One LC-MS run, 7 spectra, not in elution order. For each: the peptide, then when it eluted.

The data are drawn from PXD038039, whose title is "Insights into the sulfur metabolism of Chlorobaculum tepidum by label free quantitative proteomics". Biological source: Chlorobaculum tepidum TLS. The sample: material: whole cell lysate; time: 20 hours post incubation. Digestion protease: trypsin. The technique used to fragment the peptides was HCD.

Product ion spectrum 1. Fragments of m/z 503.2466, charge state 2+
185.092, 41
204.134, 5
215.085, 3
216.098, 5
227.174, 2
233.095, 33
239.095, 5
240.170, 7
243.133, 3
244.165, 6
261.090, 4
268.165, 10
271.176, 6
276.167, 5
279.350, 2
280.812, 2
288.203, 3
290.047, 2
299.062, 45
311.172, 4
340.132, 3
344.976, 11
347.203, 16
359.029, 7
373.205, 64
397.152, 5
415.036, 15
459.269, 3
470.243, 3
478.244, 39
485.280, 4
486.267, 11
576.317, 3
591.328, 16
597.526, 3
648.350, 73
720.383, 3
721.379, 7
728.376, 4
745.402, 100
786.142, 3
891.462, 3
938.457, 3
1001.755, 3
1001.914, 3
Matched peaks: y(2) +TR = 276.17; y(3) +A = 347.20; y(4) +M = 478.24; y(5) +L = 591.33; y(6) +G = 648.35; y(7) +P = 745.40; y(7)++ = 373.21; b(2) +EM = 261.09; y(7)-NH3 = 728.38; b(3)-H2O = 340.13; b(4)-H2O = 397.15; a(2) = 233.10; PGL internal = 268.17; PGLMA internal = 470.24
First choice: EMPGLMATR, probability 99%
Eluted at 84.6 min

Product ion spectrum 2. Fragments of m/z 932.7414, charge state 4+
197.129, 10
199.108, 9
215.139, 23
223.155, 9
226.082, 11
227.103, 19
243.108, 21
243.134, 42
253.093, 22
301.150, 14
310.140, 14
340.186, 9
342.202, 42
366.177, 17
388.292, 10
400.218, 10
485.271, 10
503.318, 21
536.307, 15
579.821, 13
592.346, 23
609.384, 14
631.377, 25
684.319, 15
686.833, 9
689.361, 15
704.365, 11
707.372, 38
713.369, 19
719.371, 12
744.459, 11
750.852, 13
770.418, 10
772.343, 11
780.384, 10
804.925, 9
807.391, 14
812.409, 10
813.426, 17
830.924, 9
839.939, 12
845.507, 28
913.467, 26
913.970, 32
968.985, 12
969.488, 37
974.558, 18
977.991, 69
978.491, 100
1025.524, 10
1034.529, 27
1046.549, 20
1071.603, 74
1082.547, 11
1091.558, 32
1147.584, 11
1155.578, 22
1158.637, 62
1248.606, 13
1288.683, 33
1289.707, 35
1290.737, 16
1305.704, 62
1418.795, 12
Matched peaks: y(3) +KLK = 388.29; y(4) +D = 503.32; y(5) +Q = 631.38; y(6) +I = 744.46; y(7) +T = 845.51; y(8) +E = 974.56; y(9) +P = 1071.60; y(9)++ = 536.31; y(10) +S = 1158.64; y(10)++ = 579.82; y(11) +F = 1305.70; y(12) +L = 1418.80; b(2) +EL = 243.13; b(3) +V = 342.20; b(5) +IH = 592.35; b(6) +D = 707.37; b(9) +PEI = 1046.55; b(11) +LE = 1288.68; b(12)++ +H = 713.37; b(14)++ +IS = 813.43; b(16)++ +AE = 913.47; b(17)++ +E = 977.99; b(18)++ +I = 1034.53; b(19)++ +N = 1091.56; b(20)++ +Q = 1155.58; b(6)-H2O = 689.36; b(12)-H2O++ = 704.37; b(15)-H2O++ = 839.94; b(17)-H2O++ = 968.99; b(18)-H2O++ = 1025.52; b(19)-H2O++ = 1082.55; a(2) = 215.14; PE-CO internal = 199.11; PE internal = 227.10; NQ internal = 243.11; HD internal = 253.09; PEI internal = 340.19; IHD internal = 366.18; IQDK internal = 485.27; PETIQD internal = 684.32; PEILEH internal = 719.37; b(16)++ 13C = 913.97; b(17)++ 13C = 978.49
First choice: ELVIHDPEILEHISAEEINQLFSPETIQDKLK, probability 99%
Eluted at 181.4 min

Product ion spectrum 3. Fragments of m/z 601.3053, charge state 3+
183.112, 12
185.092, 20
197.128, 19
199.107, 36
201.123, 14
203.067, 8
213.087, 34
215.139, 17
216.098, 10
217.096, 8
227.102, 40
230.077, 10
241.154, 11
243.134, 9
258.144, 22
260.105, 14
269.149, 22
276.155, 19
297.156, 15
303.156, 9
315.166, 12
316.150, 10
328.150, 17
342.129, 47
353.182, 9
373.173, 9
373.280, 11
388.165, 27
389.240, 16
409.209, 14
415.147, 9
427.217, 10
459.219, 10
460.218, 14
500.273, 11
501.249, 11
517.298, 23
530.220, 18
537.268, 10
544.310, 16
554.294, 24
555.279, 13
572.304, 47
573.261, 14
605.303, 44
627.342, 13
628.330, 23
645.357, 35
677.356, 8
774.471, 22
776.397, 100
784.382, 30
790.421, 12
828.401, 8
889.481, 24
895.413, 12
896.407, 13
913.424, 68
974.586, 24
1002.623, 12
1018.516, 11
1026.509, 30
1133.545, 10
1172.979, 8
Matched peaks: y(2) +EK = 276.16; y(3) +I = 389.24; y(4) +Q = 517.30; y(5) +Q = 645.36; y(6) +M = 776.40; y(7) +I = 889.48; y(8) +E = 1018.52; y(9) +D = 1133.55; b(2) +KE = 258.14; b(4) +NS = 459.22; b(5) +L = 572.30; b(7) +PD = 784.38; b(8) +E = 913.42; b(9) +I = 1026.51; b(14)++ = 828.40; y(4)-NH3 = 500.27; y(5)-H2O = 627.34; y(5)-NH3 = 628.33; y(8)-NH3++ = 501.25; b(5)-H2O = 554.29; b(5)-NH3 = 555.28; b(8)-H2O = 895.41; b(8)-NH3 = 896.41; a(5) = 544.31; SL-H2O internal = 183.11; PD-CO internal = 185.09; SL internal = 201.12; PD internal = 213.09; EI-CO internal = 215.14; EI internal = 243.13; MQ internal = 260.11; NSL-H2O internal = 297.16; NSL internal = 315.17; PDE internal = 342.13; MQQ internal = 388.17
First choice: KENSLPDEIMQQIEK, probability 99%
Eluted at 132.9 min

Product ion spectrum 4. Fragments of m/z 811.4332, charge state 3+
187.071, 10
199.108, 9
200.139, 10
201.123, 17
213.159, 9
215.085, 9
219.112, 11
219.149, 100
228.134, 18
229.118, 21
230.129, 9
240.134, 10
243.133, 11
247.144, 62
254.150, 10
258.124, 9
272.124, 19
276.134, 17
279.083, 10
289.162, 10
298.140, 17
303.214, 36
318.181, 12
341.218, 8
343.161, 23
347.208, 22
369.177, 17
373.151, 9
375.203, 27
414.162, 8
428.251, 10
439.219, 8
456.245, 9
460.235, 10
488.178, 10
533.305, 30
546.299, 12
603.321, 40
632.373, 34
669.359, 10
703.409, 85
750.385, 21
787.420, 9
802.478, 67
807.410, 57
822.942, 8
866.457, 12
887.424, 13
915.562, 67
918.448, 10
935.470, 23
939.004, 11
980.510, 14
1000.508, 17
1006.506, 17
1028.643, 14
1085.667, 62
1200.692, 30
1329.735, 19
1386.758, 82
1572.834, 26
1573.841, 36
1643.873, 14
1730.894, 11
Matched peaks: y(2) +KR = 303.21; y(4) +TE = 533.31; y(5) +V = 632.37; y(6) +A = 703.41; y(7) +V = 802.48; y(8) +L = 915.56; y(9) +L = 1028.64; y(10) +G = 1085.67; y(11) +D = 1200.69; y(12) +E = 1329.74; y(13) +G = 1386.76; y(14) +W = 1572.83; y(15) +A = 1643.87; y(16) +S = 1730.89; b(2) +VF = 247.14; b(3) +A = 318.18; b(4) +G = 375.20; a(2) = 219.15; a(4) = 347.21; GE internal = 187.07; LS internal = 201.12; LV internal = 213.16; FA internal = 219.11; AGV internal = 228.13; DL internal = 229.12; AW-CO internal = 230.13; AW internal = 258.12; GVD internal = 272.12; FAG internal = 276.13; AGVD internal = 343.16; WGE internal = 373.15; WGED internal = 488.18; y(14) 13C = 1573.84
First choice: VFAGVDLSAWGEDGLLVAVTEKR, probability 99%
Eluted at 175.3 min

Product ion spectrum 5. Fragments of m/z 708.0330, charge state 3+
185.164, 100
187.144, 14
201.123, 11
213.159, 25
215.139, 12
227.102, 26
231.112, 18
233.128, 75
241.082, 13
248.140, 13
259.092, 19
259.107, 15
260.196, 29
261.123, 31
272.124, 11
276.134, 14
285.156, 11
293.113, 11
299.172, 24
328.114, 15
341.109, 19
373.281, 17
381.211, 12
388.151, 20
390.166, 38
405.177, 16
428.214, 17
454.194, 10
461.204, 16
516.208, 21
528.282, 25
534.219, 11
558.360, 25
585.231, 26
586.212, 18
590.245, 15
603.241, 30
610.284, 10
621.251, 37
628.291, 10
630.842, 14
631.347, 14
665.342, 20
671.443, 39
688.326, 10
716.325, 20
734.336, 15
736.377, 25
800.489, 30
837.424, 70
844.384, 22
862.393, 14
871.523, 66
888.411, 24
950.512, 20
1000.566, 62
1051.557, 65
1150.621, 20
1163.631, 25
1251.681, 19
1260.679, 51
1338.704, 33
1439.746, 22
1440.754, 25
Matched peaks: y(2) +IK = 260.20; y(3) +I = 373.28; y(3)++ = 187.14; y(5) +NA = 558.36; y(6) +L = 671.44; y(7) +E = 800.49; y(8) +A = 871.52; y(9) +E = 1000.57; y(10) +Y = 1163.63; y(11) +P = 1260.68; y(11)++ = 630.84; b(2) +QF = 276.13; b(3) +E = 405.18; b(4) +E = 534.22; b(5) +S = 621.25; b(6) +I = 734.34; b(7) +Q = 862.39; b(2)-NH3 = 259.11; b(3)-NH3 = 388.15; b(4)-H2O = 516.21; b(5)-H2O = 603.24; b(6)-H2O = 716.33; b(7)-H2O = 844.38; a(2) = 248.14; LNA internal = 299.17; PYE internal = 390.17; AELN internal = 428.21; PYEA internal = 461.20; PYEAE internal = 590.25; y(11)++ 13C = 631.35
First choice: QFEESIQPYEAELNAIIK, probability 90%
Probably co-isolated: VLGNGELTSTVTITAHFFSK (3+, m/z 708.04): b(2) = 213.16; y(3) = 381.21; y(4) = 528.28; y(5) = 665.34; y(6) = 736.38; y(7) = 837.42; y(8) = 950.51; y(9) = 1051.56; y(10) = 1150.62; y(12) = 1338.70; y(13) = 1439.75
Eluted at 163.0 min

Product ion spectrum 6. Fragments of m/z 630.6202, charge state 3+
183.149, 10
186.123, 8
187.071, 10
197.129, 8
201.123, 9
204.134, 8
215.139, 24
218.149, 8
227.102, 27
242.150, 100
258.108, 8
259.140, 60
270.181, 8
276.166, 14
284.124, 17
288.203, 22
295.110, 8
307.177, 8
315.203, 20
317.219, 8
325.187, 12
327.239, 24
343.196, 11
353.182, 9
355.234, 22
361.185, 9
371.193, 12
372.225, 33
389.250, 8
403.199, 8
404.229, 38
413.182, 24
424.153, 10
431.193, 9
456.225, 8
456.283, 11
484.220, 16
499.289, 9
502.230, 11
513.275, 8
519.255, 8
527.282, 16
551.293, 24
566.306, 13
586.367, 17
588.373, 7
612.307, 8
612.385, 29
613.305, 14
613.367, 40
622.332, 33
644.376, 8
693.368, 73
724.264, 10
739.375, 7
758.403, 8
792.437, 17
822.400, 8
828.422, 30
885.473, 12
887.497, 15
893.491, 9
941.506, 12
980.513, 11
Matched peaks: y(2) +TR = 276.17; y(3) +Q = 404.23; y(4) +F = 551.29; y(5) +A = 622.33; y(6) +A = 693.37; y(7) +V = 792.44; y(8) +T = 893.49; y(9) +S = 980.51; y(11)++ +GW = 612.31; b(2) +M(+15.99)F = 295.11; b(3) +E = 424.15; b(6) +ENG = 724.26; y(2)-NH3 = 259.14; VAA internal = 242.15; TVAA internal = 343.20
First choice: M(+15.99)FEENGWSTVAAFQTR, probability 99%
Eluted at 125.3 min

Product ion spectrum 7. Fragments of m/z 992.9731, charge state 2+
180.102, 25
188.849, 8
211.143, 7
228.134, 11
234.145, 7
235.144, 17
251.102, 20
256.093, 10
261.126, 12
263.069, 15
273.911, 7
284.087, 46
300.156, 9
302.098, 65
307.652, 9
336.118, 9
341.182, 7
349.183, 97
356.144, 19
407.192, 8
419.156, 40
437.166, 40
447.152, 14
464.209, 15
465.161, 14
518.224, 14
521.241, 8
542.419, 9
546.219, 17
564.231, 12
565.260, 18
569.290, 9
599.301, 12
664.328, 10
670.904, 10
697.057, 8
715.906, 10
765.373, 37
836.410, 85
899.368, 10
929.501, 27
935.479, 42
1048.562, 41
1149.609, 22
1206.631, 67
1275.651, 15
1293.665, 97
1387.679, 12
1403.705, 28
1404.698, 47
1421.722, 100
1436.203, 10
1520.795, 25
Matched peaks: y(3) +SSR = 349.18; y(4) +D = 464.21; y(5) +T = 565.26; y(6) +V = 664.33; y(7) +T = 765.37; y(8) +A = 836.41; y(9) +V = 935.48; y(10) +L = 1048.56; y(11) +T = 1149.61; y(12) +G = 1206.63; y(13) +S = 1293.67; y(14) +Q = 1421.72; y(15) +V = 1520.80; b(3) +EGD = 302.10; b(4) +Y = 465.16; b(5) +V = 564.23; y(13)-H2O = 1275.65; y(14)-H2O = 1403.71; y(14)-NH3 = 1404.70; b(3)-H2O = 284.09; b(4)-H2O = 447.15; b(5)-H2O = 546.22; a(4) = 437.17; VQ internal = 228.13; GDY internal = 336.12
First choice: EGDYVQSGTLVATVTDSSR, probability 99%
Eluted at 109.9 min